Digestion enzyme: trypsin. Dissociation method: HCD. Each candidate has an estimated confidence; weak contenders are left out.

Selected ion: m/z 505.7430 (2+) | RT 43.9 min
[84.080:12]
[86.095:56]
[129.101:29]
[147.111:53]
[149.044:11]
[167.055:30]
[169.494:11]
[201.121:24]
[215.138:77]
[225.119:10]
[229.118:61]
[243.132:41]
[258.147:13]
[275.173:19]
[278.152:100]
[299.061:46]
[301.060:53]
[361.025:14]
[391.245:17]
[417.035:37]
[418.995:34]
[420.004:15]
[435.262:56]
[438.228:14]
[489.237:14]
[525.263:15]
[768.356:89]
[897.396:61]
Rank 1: LEDQSYQK (very strong)
PTMs: none; Elemental formula: C43H67N11O17; Monoisotopic mass: 1009.4716 Da; Error: -0.2 ppm; Explained intensity: 48%; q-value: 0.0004; Observed mass: 1009.471 Da
Assigned peaks:
[84.080:12] <Imm-K-NH3>
[86.095:56] <Imm-L/I>
[129.101:29] <y1-H2O>
[147.111:53] <y1>
[149.044:11] <unassigned>
[167.055:30] <unassigned>
[169.494:11] <unassigned>
[201.121:24] <unassigned>
[215.138:77] <a2>
[225.119:10] <b2-H2O>
[229.118:61] <unassigned>
[243.132:41] <b2>
[258.147:13] <y2-NH3>
[275.173:19] <y2>
[278.152:100] <unassigned>
[299.061:46] <unassigned>
[301.060:53] <unassigned>
[361.025:14] <unassigned>
[391.245:17] <unassigned>
[417.035:37] <unassigned>
[418.995:34] <unassigned>
[420.004:15] <unassigned>
[435.262:56] <unassigned>
[438.228:14] <y3>
[489.237:14] <unassigned>
[525.263:15] <y4>
[768.356:89] <y6>
[897.396:61] <y7>